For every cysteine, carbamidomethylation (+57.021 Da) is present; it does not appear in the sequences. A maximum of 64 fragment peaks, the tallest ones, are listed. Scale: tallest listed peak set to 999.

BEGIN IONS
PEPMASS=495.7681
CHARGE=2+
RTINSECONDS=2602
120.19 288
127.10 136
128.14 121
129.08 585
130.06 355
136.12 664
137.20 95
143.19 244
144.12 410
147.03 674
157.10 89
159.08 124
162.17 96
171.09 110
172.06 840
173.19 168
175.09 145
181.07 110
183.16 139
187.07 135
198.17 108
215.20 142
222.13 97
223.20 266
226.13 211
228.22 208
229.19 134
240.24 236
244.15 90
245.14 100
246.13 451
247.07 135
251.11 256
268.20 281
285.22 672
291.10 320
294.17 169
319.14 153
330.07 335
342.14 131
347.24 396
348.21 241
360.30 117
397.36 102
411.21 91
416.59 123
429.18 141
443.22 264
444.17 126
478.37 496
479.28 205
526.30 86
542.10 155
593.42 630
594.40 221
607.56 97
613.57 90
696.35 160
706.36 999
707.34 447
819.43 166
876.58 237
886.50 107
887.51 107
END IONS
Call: NGLLDMTVK (99%)
Monoisotopic mass: 989.5216 Da; Intensity explained: 50%
Fragment annotation:
y6	706.36
b2	172.06
y1	147.03
b3	285.22
y5	593.42
y1-H2O	129.08
y4	478.37
y2	246.13
y6 13C	707.34
a2	144.12
y3	347.24
b3-NH3	268.20
y8	876.58
y5 13C	594.40
y2-H2O	228.22
y4 13C	479.28
y7	819.43

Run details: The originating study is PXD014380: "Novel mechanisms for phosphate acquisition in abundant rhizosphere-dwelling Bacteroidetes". Sample from Flavobacterium sp. 316. Recorded for this sample: strain: DSM2064 (UW101); treatment: phosphate replete; dose: 1.4 mM KH2PO4; medium: Minimal A medium with glucose. The peptides come from proteins digested with trypsin. Instrument for these spectra: Orbitrap Fusion ETD. Expect fragment mass errors of up to 0.5 m/z.